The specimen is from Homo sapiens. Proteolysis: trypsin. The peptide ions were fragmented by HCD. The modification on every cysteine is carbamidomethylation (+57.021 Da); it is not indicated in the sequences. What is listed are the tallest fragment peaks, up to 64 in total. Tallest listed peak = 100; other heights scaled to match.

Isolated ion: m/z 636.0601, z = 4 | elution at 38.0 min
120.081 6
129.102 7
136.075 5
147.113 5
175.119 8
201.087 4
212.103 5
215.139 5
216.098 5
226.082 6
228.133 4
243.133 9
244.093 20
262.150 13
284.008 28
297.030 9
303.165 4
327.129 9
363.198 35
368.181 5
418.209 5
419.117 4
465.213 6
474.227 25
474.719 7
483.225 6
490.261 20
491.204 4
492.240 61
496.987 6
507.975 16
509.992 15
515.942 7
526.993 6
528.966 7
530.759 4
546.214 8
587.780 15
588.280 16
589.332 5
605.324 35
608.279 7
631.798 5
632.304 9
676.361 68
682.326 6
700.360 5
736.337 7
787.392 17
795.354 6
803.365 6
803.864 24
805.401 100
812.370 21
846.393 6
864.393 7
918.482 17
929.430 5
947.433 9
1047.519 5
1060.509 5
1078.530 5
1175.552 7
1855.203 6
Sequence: ENQHVQQTLNSTNEIEALETSR
Conf.: 0.99
Could also be: -
Modifications: none | Formula: C103H169N33O42 | Precursor error: +0.4 ppm | Explained intensity: 72% | Bond coverage: 15 of 21 | Source protein: F-box only protein 5 (FBXO5, Q9UKT4) | Protein positions: 119-140 | Taxon: Homo sapiens | Order not shown by the fragments: E1-N2, Q3-V5, N10-N13
Assigned peaks:
| m/z | ion |
|---|---|
| 175.119 | y1 |
| 201.087 | EA internal |
| 215.139 | TL internal |
| 216.098 | a2 |
| 226.082 | b2-H2O |
| 228.133 | VQ internal |
| 243.133 | EI internal |
| 244.093 | b2 |
| 262.150 | y2 |
| 303.165 | y5²⁺ |
| 363.198 | y3 |
| 474.227 | y4-H2O |
| 483.225 | b8²⁺ |
| 491.204 | b4-H2O |
| 492.240 | y4 |
| 530.759 | b9-H2O²⁺ |
| 587.780 | b10-H2O²⁺ |
| 588.280 | b10-NH3²⁺ |
| 605.324 | y5 |
| 608.279 | b5 |
| 631.798 | precursor-NH3⁴⁺ |
| 676.361 | y6 |
| 736.337 | b6 |
| 787.392 | y7-H2O |
| 803.365 | b14-H2O²⁺ |
| 803.864 | b14-NH3²⁺ |
| 805.401 | y7 |
| 812.370 | b14²⁺ |
| 846.393 | b7-H2O |
| 864.393 | b7 |
| 918.482 | y8 |
| 947.433 | b8-H2O |
| 1047.519 | y9 |
| 1060.509 | b9-H2O |
| 1078.530 | b9 |
| 1175.552 | b10-NH3 |